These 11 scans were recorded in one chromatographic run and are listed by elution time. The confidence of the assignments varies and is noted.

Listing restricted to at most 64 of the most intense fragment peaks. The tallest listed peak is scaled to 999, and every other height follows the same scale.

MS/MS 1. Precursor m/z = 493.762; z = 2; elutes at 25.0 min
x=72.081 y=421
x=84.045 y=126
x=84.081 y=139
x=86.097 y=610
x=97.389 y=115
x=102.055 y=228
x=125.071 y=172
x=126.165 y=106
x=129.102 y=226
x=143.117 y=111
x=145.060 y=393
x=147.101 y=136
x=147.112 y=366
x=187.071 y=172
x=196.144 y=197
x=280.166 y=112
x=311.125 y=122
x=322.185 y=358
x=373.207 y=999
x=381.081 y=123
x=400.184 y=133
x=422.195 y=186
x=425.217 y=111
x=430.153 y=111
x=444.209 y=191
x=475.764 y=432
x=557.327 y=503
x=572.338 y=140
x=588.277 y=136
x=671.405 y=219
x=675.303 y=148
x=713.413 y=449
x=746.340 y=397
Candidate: SGEGVALPEK
Confidence in the match: almost certain, 99%
Formula: C42H71N11O16
Theoretical neutral mass: 985.5080 Da
Matched intensity: 55%
Explained peaks:
373.21 → y3
86.10 → imm L/I
557.33 → y5
713.41 → y7
72.08 → imm V
145.06 → b2
147.11 → y1
102.06 → imm E
129.10 → y1-H2O
187.07 → internal-GE
84.08 → imm K-NH3
84.05 → imm E-H2O

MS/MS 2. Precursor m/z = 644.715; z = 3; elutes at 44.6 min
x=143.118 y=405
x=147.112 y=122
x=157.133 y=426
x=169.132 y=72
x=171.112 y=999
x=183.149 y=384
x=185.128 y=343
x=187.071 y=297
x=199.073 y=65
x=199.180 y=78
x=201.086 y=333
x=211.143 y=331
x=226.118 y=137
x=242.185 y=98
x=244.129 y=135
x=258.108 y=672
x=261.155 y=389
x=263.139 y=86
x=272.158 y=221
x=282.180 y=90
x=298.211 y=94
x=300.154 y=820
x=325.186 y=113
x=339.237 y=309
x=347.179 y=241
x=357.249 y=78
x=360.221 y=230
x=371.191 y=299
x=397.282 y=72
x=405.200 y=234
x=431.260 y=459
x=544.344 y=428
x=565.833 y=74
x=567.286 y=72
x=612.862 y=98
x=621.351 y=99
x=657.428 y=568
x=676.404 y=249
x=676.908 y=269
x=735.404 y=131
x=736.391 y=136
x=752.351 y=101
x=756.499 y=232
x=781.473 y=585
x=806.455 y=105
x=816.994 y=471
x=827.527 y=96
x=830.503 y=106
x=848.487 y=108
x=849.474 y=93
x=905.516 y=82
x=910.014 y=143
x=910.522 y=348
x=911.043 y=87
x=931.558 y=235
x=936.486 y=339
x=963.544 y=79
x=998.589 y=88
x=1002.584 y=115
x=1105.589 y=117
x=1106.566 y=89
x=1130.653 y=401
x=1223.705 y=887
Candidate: LGEAPIKPQGNAVLIAVNK
Confidence in the match: almost certain, 99%
Formula: C87H150N24O25
Theoretical neutral mass: 1931.1204 Da
Matched intensity: 71%
Explained peaks:
171.11 → b2
1223.71 → y12
300.15 → b3
258.11 → internal-GEA
781.47 → y15 2+
657.43 → y6
816.99 → y16 2+
431.26 → y4
544.34 → y5
143.12 → a2
261.16 → y2
183.15 → internal-PI-CO
201.09 → internal-EA
211.14 → internal-PI
339.24 → internal-PIK
371.19 → b4
187.07 → internal-GE
676.91 → y13 2+ 13C
676.40 → y13 2+
756.50 → y7
360.22 → y3
272.16 → a3
910.01 → y18 2+
226.12 → internal-PQ
244.13 → y2-NH3
147.11 → y1
1105.59 → b11
242.19 → internal-IK
827.53 → y8
298.21 → internal-LIA
282.18 → internal-API
998.59 → y10
567.29 → internal-PQGNAV
397.28 → internal-AVLI
Looks chimeric with: IASGAAHATVGIAGTGIGAATGVATGGLKK (4+), giving b2 185.13, y9 830.50, y10 931.56, b11 936.49, y11 1002.58, y13 1130.65

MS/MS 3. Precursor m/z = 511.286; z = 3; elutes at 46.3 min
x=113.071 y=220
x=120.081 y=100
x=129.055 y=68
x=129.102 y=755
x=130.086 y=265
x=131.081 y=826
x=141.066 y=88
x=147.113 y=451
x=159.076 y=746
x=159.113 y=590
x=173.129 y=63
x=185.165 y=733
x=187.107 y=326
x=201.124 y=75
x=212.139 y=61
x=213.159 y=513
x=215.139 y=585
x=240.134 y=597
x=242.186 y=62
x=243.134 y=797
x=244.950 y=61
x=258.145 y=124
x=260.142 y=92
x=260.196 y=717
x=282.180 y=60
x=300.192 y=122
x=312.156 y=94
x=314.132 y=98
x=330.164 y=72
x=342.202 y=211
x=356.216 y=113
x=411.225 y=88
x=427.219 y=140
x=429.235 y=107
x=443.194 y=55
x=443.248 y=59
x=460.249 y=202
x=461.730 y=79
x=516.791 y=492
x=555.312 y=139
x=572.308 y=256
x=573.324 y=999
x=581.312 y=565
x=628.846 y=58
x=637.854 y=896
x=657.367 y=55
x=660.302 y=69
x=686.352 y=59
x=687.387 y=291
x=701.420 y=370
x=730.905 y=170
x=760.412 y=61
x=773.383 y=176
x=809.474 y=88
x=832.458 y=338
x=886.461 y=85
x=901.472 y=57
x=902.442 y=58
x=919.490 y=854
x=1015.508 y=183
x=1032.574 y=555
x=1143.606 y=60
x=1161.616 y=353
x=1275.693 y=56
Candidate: ASVLELSMKPSELK
Confidence in the match: almost certain, 99%
Formula: C67H118N16O22S
Theoretical neutral mass: 1530.8327 Da
Matched intensity: 91%
Explained peaks:
573.32 → y5
637.85 → y11 2+
919.49 → y8
131.08 → a2
243.13 → internal-LE
129.10 → y1-H2O
159.08 → b2
185.17 → internal-VL-CO
260.20 → y2
240.13 → b3-H2O
159.11 → internal-SV-CO
215.14 → internal-LE-CO
581.31 → y10 2+
1032.57 → y9
213.16 → internal-VL
516.79 → y9 2+
147.11 → y1
701.42 → y6
1161.62 → y10
832.46 → y7
187.11 → internal-SV
687.39 → y12 2+
130.09 → y1-NH3
572.31 → b11 2+
342.20 → internal-VLE
460.25 → y8 2+
730.91 → y13 2+
427.22 → internal-PSEL
555.31 → y5-H2O
258.15 → b3
300.19 → internal-SVL
356.22 → internal-LEL
429.24 → internal-SVLE
314.13 → internal-PSE
312.16 → internal-ELS-H2O
260.14 → internal-MK
141.07 → b2-H2O
201.12 → internal-LS
330.16 → internal-ELS
173.13 → internal-LS-CO
242.19 → y2-H2O
282.18 → internal-SVL-H2O
1143.61 → b11
443.25 → internal-LELS
628.85 → y11-H2O 2+
901.47 → y8-H2O

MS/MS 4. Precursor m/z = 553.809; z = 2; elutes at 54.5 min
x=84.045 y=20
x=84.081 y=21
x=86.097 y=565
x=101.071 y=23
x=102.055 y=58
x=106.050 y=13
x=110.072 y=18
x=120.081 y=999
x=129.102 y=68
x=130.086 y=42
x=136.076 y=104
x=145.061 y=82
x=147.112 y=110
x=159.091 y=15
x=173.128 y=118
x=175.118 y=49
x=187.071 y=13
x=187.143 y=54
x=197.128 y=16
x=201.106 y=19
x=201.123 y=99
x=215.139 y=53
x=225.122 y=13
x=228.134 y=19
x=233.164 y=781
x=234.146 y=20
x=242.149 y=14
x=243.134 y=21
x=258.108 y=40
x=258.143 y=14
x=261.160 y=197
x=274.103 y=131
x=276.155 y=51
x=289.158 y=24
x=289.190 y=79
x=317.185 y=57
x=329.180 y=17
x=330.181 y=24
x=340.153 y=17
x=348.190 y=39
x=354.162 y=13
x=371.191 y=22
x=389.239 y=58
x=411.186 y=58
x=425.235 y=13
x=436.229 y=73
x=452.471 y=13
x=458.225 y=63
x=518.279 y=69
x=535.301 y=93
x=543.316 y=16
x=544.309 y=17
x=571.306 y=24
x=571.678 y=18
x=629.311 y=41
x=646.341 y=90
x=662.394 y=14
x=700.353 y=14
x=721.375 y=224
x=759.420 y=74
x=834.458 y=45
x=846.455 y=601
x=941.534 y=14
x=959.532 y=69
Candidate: FLSLQELEK
Confidence in the match: almost certain, 99%
Formula: C51H83N11O16
Theoretical neutral mass: 1105.6019 Da
Matched intensity: 77%
Explained peaks:
120.08 → imm F
233.16 → a2
846.46 → y7
86.10 → imm L/I
261.16 → b2
173.13 → internal-LS-CO
147.11 → y1
201.12 → internal-LS
646.34 → y5
759.42 → y6
959.53 → y8
518.28 → y4
129.10 → y1-H2O
458.23 → internal-SLQE
389.24 → y3
102.06 → imm E
215.14 → internal-EL-CO
276.16 → y2
130.09 → y1-NH3
629.31 → y5-NH3
258.11 → internal-QE
348.19 → b3
330.18 → b3-H2O
101.07 → imm Q
371.19 → internal-LQE
243.13 → internal-EL
84.08 → imm K-NH3
84.05 → imm E-H2O
329.18 → internal-SLQ
258.14 → y2-H2O
242.15 → internal-LQ
941.53 → y8-H2O
225.12 → internal-EL-H2O

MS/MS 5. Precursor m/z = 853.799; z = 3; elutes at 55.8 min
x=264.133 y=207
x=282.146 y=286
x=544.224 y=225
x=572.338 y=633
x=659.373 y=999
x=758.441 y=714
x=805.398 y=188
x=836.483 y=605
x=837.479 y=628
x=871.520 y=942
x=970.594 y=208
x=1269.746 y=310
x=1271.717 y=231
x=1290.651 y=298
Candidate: [Acetyl]-STETTKPSITTTPTTVLVSPNTLK
Confidence in the match: highly likely, 90%
Formula: C111H191N27O41
Theoretical neutral mass: 2558.3691 Da
Matched intensity: 67%
Explained peaks:
659.37 → y6
871.52 → y8
758.44 → y7
572.34 → y5
1269.75 → y12
1290.65 → b12
544.22 → b5-H2O
970.59 → y9

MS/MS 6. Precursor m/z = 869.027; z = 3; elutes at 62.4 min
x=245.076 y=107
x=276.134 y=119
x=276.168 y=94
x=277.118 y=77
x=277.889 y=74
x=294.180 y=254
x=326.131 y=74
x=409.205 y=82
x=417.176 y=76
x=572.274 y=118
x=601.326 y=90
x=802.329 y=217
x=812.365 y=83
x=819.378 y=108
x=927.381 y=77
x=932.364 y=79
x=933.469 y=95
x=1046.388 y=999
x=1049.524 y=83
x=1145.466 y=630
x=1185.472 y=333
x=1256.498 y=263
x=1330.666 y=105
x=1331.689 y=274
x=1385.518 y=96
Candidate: FKEMFEDEEFQVDEDDYDFK
Confidence in the match: almost certain, 99%
Formula: C117H157N23O43S
Theoretical neutral mass: 2604.0526 Da
Matched intensity: 75%
Explained peaks:
1046.39 → y8
1145.47 → y9
1185.47 → b9
1256.50 → y10-NH3
294.18 → y2
802.33 → y6
276.13 → internal-FQ
572.27 → y4
245.08 → internal-ED
276.17 → b2
812.37 → b6
409.21 → y3
927.38 → b7
277.12 → internal-FE

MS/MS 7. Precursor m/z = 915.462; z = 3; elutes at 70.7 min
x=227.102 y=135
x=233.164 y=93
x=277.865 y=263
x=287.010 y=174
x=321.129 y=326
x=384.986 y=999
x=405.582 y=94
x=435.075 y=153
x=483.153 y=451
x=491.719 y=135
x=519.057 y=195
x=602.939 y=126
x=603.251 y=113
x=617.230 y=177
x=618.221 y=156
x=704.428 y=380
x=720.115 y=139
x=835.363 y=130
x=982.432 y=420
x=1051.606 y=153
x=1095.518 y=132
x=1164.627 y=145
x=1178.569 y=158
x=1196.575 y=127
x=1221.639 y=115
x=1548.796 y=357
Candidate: GHEHSSSIFITPETGPFTDPFSLIK
Confidence in the match: highly likely, 90%
Formula: C126H186N30O39
Theoretical neutral mass: 2743.3493 Da
Matched intensity: 39%
Explained peaks:
982.43 → b9
704.43 → y6
1548.80 → y14
617.23 → b6-H2O
1178.57 → b11-H2O
1164.63 → y10
491.72 → b9 2+
1095.52 → b10
835.36 → b8
1196.58 → b11
1221.64 → y11

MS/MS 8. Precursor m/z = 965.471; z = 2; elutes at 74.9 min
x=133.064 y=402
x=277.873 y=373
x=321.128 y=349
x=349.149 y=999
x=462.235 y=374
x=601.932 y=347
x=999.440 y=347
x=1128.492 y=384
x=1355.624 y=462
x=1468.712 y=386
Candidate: NSFILNLEMLNDSYTR
Confidence in the match: highly likely, 90%
Formula: C84H132N22O28S
Theoretical neutral mass: 1928.9302 Da
Matched intensity: 67%
Explained peaks:
349.15 → b3
1355.62 → y11
1468.71 → y12
1128.49 → y9
462.24 → b4
999.44 → y8

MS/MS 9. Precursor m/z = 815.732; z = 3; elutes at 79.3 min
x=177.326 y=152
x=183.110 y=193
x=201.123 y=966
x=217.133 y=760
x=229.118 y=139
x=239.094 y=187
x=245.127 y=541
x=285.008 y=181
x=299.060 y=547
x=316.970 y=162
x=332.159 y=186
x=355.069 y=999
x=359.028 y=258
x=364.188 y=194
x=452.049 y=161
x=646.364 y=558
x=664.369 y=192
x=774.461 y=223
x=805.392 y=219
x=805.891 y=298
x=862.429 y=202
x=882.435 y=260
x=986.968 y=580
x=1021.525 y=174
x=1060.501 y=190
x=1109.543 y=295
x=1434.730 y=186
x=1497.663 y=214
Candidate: EVPFSYLIDETMMDKPLNFR
Confidence in the match: highly likely, 90%
Formula: C111H169N25O33S2
Theoretical neutral mass: 2444.1756 Da
Matched intensity: 39%
Explained peaks:
201.12 → a2
986.97 → y16 2+
646.36 → y5
805.89 → y13 2+ 13C
774.46 → y6
805.39 → y13 2+
364.19 → internal-SYL
1060.50 → y17 2+
332.16 → internal-PFS
229.12 → b2

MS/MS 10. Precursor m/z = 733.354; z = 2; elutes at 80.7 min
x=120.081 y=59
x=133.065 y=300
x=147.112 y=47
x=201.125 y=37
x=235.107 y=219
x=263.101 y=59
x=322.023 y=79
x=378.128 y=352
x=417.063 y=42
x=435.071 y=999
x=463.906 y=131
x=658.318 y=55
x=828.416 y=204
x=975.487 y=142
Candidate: DFDLFGLYGGYAK
Confidence in the match: almost certain, 99%
Formula: C71H96N14O20
Theoretical neutral mass: 1464.6925 Da
Matched intensity: 43%
Explained peaks:
378.13 → b3
235.11 → a2
828.42 → y8
975.49 → y9
263.10 → b2
120.08 → imm F
658.32 → y6
147.11 → y1
201.13 → y2-NH3

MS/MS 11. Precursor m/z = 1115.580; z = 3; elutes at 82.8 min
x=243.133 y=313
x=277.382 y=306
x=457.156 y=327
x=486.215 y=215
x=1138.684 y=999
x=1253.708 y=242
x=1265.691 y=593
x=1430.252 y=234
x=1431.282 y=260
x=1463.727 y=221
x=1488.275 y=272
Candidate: IEGADSNELTSDIVEATFAKDPTLAINLLQR
Confidence in the match: about even, 60%
Explained peaks:
1138.68 → y10
243.13 → b2
1253.71 → y11
1430.25 → y26 2+
486.22 → b5

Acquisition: The biological material was derived from Saccharomyces cerevisiae. The sample: strain: BY4741; material: cells; genotype: NAT3-protein A tagged; treatment: bait Nat3p (NatB); extract: IgG affinity purification of translating ribosomes (sel-TRAP). The enzyme used for digestion was trypsin. MS2 spectra: HCD, acquired on Q Exactive.